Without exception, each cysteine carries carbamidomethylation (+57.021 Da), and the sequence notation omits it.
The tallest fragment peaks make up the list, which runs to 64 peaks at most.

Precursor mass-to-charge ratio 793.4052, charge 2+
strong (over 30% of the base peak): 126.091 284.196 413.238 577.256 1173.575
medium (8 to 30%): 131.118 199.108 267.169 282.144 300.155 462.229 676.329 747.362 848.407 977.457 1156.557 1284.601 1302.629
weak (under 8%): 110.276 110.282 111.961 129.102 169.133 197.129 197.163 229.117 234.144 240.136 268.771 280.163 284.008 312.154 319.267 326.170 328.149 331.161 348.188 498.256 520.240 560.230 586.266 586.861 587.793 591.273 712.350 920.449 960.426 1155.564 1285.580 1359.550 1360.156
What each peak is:
  129.102 y1-H2O
  169.133 internal-PV-CO
  197.129 internal-PV
  229.117 internal-VE
  234.144 y2
  267.169 b2-NH3
  284.196 b2
  326.170 internal-EPV
  331.161 y3-NH3
  348.188 y3
  413.238 b3
  462.229 y4
  498.256 internal-PVETA
  560.230 y5-NH3
  577.256 y5
  676.329 y6
  747.362 y7
  848.407 y8
  960.426 y9-NH3
  977.457 y9
  1155.564 y11-H2O
  1156.557 y11-NH3
  1173.575 y11
  1284.601 y12-H2O
  1285.580 y12-NH3
  1302.629 y12
Match: [Acetyl]-LKEPVETAVDNNSK
Certainty: fairly high, 95%
PTMs: acetylation on the N-terminus
Elemental formula: C67H112N18O26
Calculated mass: 1584.7995 Da
Error: -2.3 ppm
Bond coverage: 10 of 13
Protein: Anamorsin (CIAPIN1, Q6FI81)
Residues: 95-108
Protein's organism: Homo sapiens
Observed mass: 1584.796 Da

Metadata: The sample originates from Homo sapiens. The fragmentation method was HCD.